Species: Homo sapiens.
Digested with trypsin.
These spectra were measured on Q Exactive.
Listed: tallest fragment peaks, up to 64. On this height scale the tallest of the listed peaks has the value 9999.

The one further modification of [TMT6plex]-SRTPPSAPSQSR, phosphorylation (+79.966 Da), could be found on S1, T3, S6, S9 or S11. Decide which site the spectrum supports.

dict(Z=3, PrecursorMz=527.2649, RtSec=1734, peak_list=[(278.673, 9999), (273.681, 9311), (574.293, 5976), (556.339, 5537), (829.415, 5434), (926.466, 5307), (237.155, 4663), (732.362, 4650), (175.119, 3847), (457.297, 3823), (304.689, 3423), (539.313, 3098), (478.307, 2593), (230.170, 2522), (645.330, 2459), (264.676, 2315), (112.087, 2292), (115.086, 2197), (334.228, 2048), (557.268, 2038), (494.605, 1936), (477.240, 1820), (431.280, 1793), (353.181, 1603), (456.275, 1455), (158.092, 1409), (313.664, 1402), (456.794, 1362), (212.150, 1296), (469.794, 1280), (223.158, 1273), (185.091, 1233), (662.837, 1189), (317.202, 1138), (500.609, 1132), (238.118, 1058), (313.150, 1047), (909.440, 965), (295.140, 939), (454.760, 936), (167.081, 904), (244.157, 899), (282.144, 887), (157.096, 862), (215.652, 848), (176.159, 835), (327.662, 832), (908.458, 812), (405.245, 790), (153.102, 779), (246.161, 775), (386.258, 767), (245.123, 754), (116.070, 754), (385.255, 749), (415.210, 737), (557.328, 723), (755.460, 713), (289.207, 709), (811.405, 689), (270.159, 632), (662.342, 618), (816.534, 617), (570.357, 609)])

site: T3 | peptide: [TMT6plex]-SRT[Phospho]PPSAPSQSR. b2++ at 237.155 and b1+ at 317.202 can be explained by T3 but not by S1. Looking at y7+ at 732.362, y8+ at 829.415 and y9+ at 926.466, the match is with T3, not with S6. Putting the modification on T3 matches y5+ at 574.293, y8+ at 829.415 and y9+ at 926.466; putting it on S9 does not.

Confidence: 0.99
Peak identities:
* 175.119 = y1+
* 477.240 = y4+
* 574.293 = y5+
* 645.330 = y6+
* 732.362 = y7+
* 829.415 = y8+
* 415.210 = y8++
* 926.466 = y9+
* 317.202 = b1+
* 237.155 = b2++
* 327.662 = b3++
* 158.092 = y1-NH3+
* 245.123 = y2-NH3+
* 557.268 = y5-NH3+
* 811.405 = y8-H2O+
* 908.458 = y9-H2O+
* 909.440 = y9-NH3+
* 456.275 = b2-NH3+
* 556.339 = b3-H3PO4+
* 278.673 = b3-H3PO4++
* 454.760 = b7-H3PO4++
* 289.207 = a1+
* 494.605 = precursor-H3PO4+++
* 157.096 = int PS-CO
* 167.081 = int PS-H2O
* 185.091 = int PS
* 282.144 = int PPS
* 295.140 = int PSQ-H2O
* 313.150 = int PSQ
* 353.181 = int PPSA
* 112.087 = Imm-R-NH3
* 230.170 = whole tag